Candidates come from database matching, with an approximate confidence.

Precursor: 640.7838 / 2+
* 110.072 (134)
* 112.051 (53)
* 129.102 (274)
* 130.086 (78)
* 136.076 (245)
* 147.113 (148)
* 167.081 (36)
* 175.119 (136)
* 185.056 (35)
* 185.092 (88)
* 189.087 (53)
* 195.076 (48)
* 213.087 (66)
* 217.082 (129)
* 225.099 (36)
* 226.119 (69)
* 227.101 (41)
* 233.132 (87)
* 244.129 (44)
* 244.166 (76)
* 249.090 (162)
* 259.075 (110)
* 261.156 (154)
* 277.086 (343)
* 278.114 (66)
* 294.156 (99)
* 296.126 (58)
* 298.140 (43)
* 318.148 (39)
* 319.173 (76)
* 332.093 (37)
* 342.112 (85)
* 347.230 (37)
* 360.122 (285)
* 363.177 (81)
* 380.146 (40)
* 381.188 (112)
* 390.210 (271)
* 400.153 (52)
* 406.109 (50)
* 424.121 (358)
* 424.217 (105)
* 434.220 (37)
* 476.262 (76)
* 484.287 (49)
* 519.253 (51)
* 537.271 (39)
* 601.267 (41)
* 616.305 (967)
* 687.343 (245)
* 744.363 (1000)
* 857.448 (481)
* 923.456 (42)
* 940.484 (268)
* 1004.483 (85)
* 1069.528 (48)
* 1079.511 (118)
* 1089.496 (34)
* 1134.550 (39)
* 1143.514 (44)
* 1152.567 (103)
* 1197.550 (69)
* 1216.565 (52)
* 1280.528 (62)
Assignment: M(ox)EM(ox)LGAPEAGSR
Est. probability: 99%
PTMs: oxidation on M1 and oxidation on M3; Elemental formula: C50H85N15O20S2; Matched intensity: 62%; Bonds covered: 9 of 11; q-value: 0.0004; Stretches of unproven order: M1-E2, G10-S11
Matched peaks: 175.119 (y1), 213.087 (b2-64), 226.119 (internal GAP), 227.101 (internal PE), 249.090 (a2), 259.075 (b2-18), 277.086 (b2), 298.140 (internal APE), 318.148 (internal M(ox)LG), 319.173 (y3), 360.122 (b3-64), 390.210 (y4), 406.109 (b3-18), 424.121 (b3), 519.253 (y5), 601.267 (b6-64), 616.305 (y6), 687.343 (y7), 744.363 (y8), 857.448 (y9), 940.484 (y10-64), 1004.483 (y10), 1069.528 (y11-64)

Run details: Species listed for the study: Spodoptera frugiperda and Trichoplusia ni. The sample: strain: Sf21; material: cells; extract: tryptic peptides, high pH reversed-phase prefractionated; method: MaxQuant Andromeda peak list, HCD FTMS. Proteolysis was carried out with trypsin. Multiply charged fragments may be listed at their singly charged m/z, since the data were charge-deconvoluted.